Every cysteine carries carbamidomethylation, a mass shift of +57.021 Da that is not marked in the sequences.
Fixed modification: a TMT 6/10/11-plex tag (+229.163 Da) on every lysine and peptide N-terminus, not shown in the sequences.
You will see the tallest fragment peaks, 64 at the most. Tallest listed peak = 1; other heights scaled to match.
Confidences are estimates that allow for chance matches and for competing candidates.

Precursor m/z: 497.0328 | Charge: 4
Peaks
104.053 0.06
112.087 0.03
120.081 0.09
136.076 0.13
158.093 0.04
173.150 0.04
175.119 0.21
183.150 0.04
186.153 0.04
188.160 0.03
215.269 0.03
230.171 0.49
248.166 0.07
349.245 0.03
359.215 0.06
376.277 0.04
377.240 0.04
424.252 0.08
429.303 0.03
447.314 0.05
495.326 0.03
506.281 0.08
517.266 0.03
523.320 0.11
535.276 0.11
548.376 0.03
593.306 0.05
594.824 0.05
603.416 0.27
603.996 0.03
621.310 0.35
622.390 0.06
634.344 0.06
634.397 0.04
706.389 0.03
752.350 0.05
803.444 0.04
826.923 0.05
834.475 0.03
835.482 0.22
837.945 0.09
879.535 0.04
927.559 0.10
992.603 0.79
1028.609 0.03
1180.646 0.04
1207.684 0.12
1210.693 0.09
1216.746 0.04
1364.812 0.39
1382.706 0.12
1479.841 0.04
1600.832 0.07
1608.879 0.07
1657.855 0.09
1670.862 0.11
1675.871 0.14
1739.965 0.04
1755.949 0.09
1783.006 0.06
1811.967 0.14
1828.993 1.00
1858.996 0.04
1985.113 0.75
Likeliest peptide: FEDMAKSDKAR
Probability correct: 0.99
Alternative assignments: n/a
Modifications: only the fixed ones
Calculated mass: 1984.1020 Da
Precursor mass error: +0.0 ppm
Share of listed intensity explained: 42%
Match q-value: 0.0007
Neutral mass: 1984.102 Da
Order taken from the database: A5-K6
Peaks accounted for: y1 at 175.119, y3 at 603.416, y8 at 1364.812, y9 at 1479.841, y10 at 1608.879, b1 at 377.240, b2 at 506.281, b3 at 621.310, b4 at 752.350, b6 at 1180.646, b7 2+ at 634.344, b8 at 1382.706, b9 at 1739.965, y1-NH3 at 158.093, y7-NH3 at 1216.746, a1 at 349.245, prec at 1985.113, imm(M) at 104.053, imm(R-NH3) at 112.087, imm(F) at 120.081, whole tag at 230.171

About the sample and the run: The sample comes from Homo sapiens. The sample: strain: iPSC line with NKX2-1 GFP and SFTPC tdTomato reporters; material: iPSC-derived alveolar epithelial type 2 cells; genotype: doxycycline-inducible KRAS G12D in AAVS1; extract: whole proteome; tmt mix: doxycycline vs vehicle. The sample was digested using trypsin. The mass spectrometer used for acquisition was Q Exactive HF-X. Charge deconvolution was applied to those fragments whose charge was readable.